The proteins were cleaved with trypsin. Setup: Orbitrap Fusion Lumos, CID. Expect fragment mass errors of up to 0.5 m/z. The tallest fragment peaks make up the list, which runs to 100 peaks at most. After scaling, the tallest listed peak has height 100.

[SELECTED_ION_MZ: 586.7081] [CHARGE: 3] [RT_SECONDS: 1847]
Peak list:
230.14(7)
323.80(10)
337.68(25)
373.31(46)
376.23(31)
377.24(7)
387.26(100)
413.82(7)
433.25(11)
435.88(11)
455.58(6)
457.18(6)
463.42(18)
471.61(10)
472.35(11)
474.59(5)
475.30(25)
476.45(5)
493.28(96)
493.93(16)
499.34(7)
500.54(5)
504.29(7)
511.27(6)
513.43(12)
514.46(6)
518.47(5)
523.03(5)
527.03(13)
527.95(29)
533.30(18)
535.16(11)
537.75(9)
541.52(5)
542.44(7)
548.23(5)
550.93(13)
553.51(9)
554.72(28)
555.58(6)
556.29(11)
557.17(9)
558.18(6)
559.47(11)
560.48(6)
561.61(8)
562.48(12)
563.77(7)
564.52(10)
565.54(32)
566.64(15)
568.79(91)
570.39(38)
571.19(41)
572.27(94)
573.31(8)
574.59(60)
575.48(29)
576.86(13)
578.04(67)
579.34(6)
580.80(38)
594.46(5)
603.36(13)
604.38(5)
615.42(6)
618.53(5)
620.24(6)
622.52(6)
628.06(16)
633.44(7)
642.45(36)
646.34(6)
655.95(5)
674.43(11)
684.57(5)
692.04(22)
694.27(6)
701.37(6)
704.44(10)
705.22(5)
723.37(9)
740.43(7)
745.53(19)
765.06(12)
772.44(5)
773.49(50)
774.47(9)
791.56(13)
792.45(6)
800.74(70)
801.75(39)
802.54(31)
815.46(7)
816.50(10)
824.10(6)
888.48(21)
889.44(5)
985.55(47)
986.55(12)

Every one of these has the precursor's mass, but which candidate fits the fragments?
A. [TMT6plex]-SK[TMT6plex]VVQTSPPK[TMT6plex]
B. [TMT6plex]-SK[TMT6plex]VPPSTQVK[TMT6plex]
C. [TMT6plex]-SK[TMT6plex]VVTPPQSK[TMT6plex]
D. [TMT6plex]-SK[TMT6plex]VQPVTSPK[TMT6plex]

B. b and y ion matches: 13 for A, 18 for B, 10 for C and 11 for D.

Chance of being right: 99%
Fragment assignments:
387.26,b3++
493.28,y7++
773.49,b3+
985.55,y7+
580.80,precursor-H2O+++
642.45,b8++
376.23,y1+
527.95,b6++
475.30,y2+
337.68,b2++
692.04,b9++
888.48,y6+
745.53,a3+
603.36,y3+
791.56,y5+
986.55,y7+ M+1
435.88,b4++ or y6-H2O++
674.43,b2+
704.44,y4+
774.47,b3+ M+1
377.24,y1+ M+1
792.45,y5+ M+1
889.44,y6+ M+1
476.45,y2+ M+1
604.38,y3+ M+1